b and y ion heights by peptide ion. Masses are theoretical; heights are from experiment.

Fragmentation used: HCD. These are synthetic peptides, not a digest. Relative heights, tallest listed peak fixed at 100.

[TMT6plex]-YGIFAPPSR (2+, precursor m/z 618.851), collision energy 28
175.119[37] "y1"
359.204[4] "y3"
393.234[32] "b1"
450.255[12] "b2"
456.257[37] "y4"
527.294[11] "y5"
563.339[30] "b3"
674.362[32] "y6"
710.407[35] "b4"
781.445[100] "b5"
787.446[8] "y7"
844.468[36] "y8"
878.497[5] "b6"
1062.582[11] "b8"

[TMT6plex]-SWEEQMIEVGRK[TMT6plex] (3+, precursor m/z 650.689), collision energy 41
266.692[4] "y2++"
295.203[6] "y3++"
317.202[52] "b1"
344.737[37] "y4++"
376.276[89] "y1"
409.258[6] "y5++"
465.800[7] "y6++"
503.282[32] "b2"
589.398[12] "y3"
595.350[20] "y8++"
632.324[68] "b3"
659.871[18] "y9++"
688.467[18] "y4"
724.392[15] "y10++"
761.367[65] "b4"
787.895[9] "b11++"
889.425[100] "b5"
930.593[15] "y6"
1020.466[45] "b6"
1061.634[20] "y7"
1133.550[10] "b7"
1189.693[10] "y8"
1262.592[14] "b8"
1318.735[12] "y9"
1447.778[7] "y10"
1633.857[5] "y11"

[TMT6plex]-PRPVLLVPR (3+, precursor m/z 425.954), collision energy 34
175.119[36] "y1"
242.166[66] "b2++"
242.666[14] "y4++"
272.172[37] "y2"
290.692[3] "b3++"
340.226[12] "b4++"
371.240[32] "y3"
396.768[33] "b5++"
397.268[20] "y7++"
453.310[100] "b6++"
483.324[8] "b2"
484.324[82] "y4"
502.845[62] "b7++"
597.408[56] "y5"
679.445[2] "b4"
696.477[9] "y6"
792.529[8] "b5"
793.529[39] "y7"
905.613[14] "b6"
1004.682[3] "b7"

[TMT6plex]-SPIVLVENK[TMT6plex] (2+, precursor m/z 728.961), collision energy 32
317.202[100] "b1"
376.276[19] "y1"
490.319[38] "y2"
527.339[29] "b3"
570.863[5] "y8++"
619.361[43] "y3"
626.407[48] "b4"
718.430[43] "y4"
739.492[38] "b5"
831.514[48] "y5"
838.560[24] "b6"
930.582[29] "y6"
967.603[19] "b7"
1043.666[5] "y7"
1081.646[5] "b8"
1140.719[71] "y8"

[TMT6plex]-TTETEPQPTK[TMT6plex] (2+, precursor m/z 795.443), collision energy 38
331.218[26] "b1"
376.276[37] "y1"
432.266[12] "b2"
477.323[5] "y2"
561.308[29] "b3"
574.376[100] "y3"
630.338[4] "y9++"
662.356[25] "b4"
702.435[5] "y4"
791.398[71] "b5"
799.488[83] "y5"
888.451[6] "b6"
928.530[6] "y6"
1016.510[21] "b7"
1029.578[8] "y7"
1259.668[5] "y9"

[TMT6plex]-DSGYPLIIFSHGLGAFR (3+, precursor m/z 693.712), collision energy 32
175.119[8] "y1"
322.187[2] "y2"
345.197[2] "b1"
379.209[25] "y7++"
393.224[1] "y3"
422.725[16] "y8++"
432.229[7] "b2"
450.246[11] "y4"
489.251[8] "b3"
496.259[21] "y9++"
552.801[21] "y10++"
563.330[9] "y5"
609.343[8] "y11++"
620.352[53] "y6"
652.314[79] "b4"
714.411[6] "y13++"
730.393[2] "b11++"
749.367[4] "b5"
757.410[37] "y7"
758.904[10] "b12++"
815.446[5] "b13++"
843.956[4] "b14++"
844.442[59] "y8"
862.451[100] "b6"
879.475[4] "b15++"
953.009[3] "b16++"
975.535[64] "b7"
991.511[74] "y9"
1088.619[22] "b8"
1104.595[45] "y10"
1217.679[13] "y11"
1235.687[6] "b9"
1322.719[7] "b10"
1330.763[2] "y12"
1427.816[2] "y13"

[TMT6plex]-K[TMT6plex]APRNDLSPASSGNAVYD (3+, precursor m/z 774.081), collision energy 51
134.045[3] "y1"
294.218[6] "b1++"
297.108[23] "y2"
329.736[14] "b2++"
378.263[2] "b3++"
456.313[10] "b4++"
467.214[2] "y4"
513.335[10] "b5++"
570.848[100] "b6++"
587.428[28] "b1"
627.390[13] "b7++"
658.465[12] "b2"
670.906[29] "b8++"
719.433[4] "b9++"
754.951[4] "b10++"
798.467[3] "b11++"
841.983[1] "b12++"
927.515[2] "b14++"
1140.689[8] "b6"
1253.773[1] "b7"

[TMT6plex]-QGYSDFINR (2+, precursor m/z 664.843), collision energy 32
175.119[8] "y1"
289.162[1] "y2"
358.229[6] "b1"
415.250[2] "b2"
549.314[23] "y4"
578.314[3] "b3"
664.341[15] "y5"
665.346[100] "b4"
751.373[2] "y6"
780.373[32] "b5"
914.437[1] "y7"
927.441[15] "b6"
971.458[12] "y8"
1040.525[6] "b7"
1154.568[7] "b8"

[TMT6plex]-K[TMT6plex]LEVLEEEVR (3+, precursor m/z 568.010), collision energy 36
175.119[47] "y1"
274.187[36] "y2"
294.218[19] "b1++"
350.760[12] "b2++"
403.230[12] "y3"
415.281[72] "b3++"
464.815[35] "b4++"
521.357[35] "b5++"
532.273[18] "y4"
585.879[57] "b6++"
587.428[1] "b1"
650.400[76] "b7++"
661.315[14] "y5"
714.921[100] "b8++"
764.455[19] "b9++"
829.555[4] "b3"
873.468[19] "y7"
928.623[1] "b4"
1002.510[11] "y8"
1115.594[14] "y9"

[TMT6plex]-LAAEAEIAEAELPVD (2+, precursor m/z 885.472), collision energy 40
233.113[6] "y2"
330.166[25] "y3"
343.254[14] "b1"
414.291[12] "b2"
485.328[16] "b3"
614.371[33] "b4"
685.408[26] "b5"
814.451[100] "b6"
927.535[31] "b7"
998.572[15] "b8"
1127.615[9] "b9"
1198.652[8] "b10"
1327.694[4] "b11"

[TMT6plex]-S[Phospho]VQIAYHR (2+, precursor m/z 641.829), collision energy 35
175.119[100] "y1"
312.178[15] "y2"
397.169[25] "b1"
475.241[14] "y3"
546.278[24] "y4"
624.296[19] "b3"
659.362[17] "y5"
737.380[9] "b4"
787.421[20] "y6"
808.417[10] "b5"
886.489[19] "y7"
971.480[10] "b6"

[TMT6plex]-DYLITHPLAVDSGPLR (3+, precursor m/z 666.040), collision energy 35
175.119[21] "y1"
345.197[18] "b1"
385.256[3] "y3"
442.277[7] "y4"
464.267[3] "y9++"
486.771[23] "b6++"
508.260[23] "b2"
512.793[23] "y10++"
529.309[72] "y5"
535.298[7] "b7++"
591.840[13] "b8++"
621.345[56] "b3"
627.358[13] "b9++"
631.846[3] "y12++"
644.336[25] "y6"
734.429[67] "b4"
743.405[23] "y7"
814.442[69] "y8"
835.476[82] "b5"
927.526[33] "y9"
972.535[15] "b6"
1024.579[100] "y10"
1161.637[5] "y11"
1262.685[3] "y12"

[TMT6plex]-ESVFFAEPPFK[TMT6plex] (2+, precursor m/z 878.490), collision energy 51
359.213[78] "b1"
376.276[28] "y1"
446.245[100] "b2"
523.344[10] "y2"
545.313[47] "b3"
620.397[18] "y3"
692.382[26] "b4"
717.450[6] "y4"
839.450[5] "b5"

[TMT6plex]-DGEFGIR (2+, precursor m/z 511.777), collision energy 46
175.119[78] "y1"
288.203[4] "y2"
345.197[17] "b1"
402.219[20] "b2"
492.293[32] "y4"
531.261[100] "b3"
621.336[2] "y5"
678.357[67] "y6"
735.351[43] "b5"